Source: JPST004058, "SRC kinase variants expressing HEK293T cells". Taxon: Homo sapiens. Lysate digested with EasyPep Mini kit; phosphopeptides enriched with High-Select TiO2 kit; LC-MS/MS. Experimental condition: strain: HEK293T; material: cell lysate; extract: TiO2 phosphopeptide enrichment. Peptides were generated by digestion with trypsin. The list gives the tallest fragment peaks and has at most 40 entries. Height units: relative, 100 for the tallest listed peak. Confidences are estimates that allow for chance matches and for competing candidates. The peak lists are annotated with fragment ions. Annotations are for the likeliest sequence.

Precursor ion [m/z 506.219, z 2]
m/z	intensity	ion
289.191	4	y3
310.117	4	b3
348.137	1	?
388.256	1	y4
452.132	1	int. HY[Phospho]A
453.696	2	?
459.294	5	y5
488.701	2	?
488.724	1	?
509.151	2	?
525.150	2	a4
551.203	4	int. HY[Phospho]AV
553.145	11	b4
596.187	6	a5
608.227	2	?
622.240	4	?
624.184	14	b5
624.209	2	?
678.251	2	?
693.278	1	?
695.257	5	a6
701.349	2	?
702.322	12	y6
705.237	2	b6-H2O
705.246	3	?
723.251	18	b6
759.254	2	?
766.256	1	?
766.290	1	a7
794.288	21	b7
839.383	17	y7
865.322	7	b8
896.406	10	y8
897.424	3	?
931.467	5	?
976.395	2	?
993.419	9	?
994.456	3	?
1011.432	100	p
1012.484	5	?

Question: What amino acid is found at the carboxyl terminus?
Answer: Residue: lysine (K).

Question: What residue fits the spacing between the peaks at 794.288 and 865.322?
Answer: The distance between the peaks is 71.034, which fits the residue mass of alanine (A), 71.037.

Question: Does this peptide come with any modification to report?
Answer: Yes, it has phosphorylation on Y4.

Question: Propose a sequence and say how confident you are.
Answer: DGHY[Phospho]AVAAK, probability 99%

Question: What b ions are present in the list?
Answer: b3, b4, b5, b6, b7 and b8.